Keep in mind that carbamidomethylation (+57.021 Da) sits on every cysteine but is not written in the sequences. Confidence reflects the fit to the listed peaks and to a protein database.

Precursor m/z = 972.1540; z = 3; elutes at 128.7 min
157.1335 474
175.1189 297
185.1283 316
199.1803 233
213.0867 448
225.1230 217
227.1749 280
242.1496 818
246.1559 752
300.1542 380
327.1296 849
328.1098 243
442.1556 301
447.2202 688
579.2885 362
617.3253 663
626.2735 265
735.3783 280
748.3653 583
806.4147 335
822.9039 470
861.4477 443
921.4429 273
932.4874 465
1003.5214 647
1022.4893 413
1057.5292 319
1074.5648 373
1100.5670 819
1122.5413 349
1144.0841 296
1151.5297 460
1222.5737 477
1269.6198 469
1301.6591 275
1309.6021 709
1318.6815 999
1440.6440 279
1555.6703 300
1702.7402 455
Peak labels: 175.1189 [y1+ +R], 1003.5214 [y10+], 1100.5670 [y11+ +P], 1269.6198 [b13+], 1222.5737 [y25-NH3++]
Likeliest peptide: WLPGLASGEMVGAIAMTEPGTGSDLQAVR
Confidence: 0.60
Another precursor seems to contribute: AIDPDNPFAAALMGLKEGN (2+), giving 185.1283 [b2+], 300.1542 [b3+], 447.2202 [y4+], 617.3253 [y6+], 626.2735 [b6+], 748.3653 [y7+], 861.4477 [y8+], 932.4874 [y9+], 1074.5648 [y11+], 1318.6815 [y13+]

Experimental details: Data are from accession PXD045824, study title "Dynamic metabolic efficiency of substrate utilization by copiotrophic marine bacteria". Species in the dataset: Alteromonas macleodii and Ruegeria pomeroyi DSS-3. Sample conditions: strain: DSS-3; material: cells; medium: glucose + acetate. The protease used was trypsin. Data acquired on Orbitrap Fusion.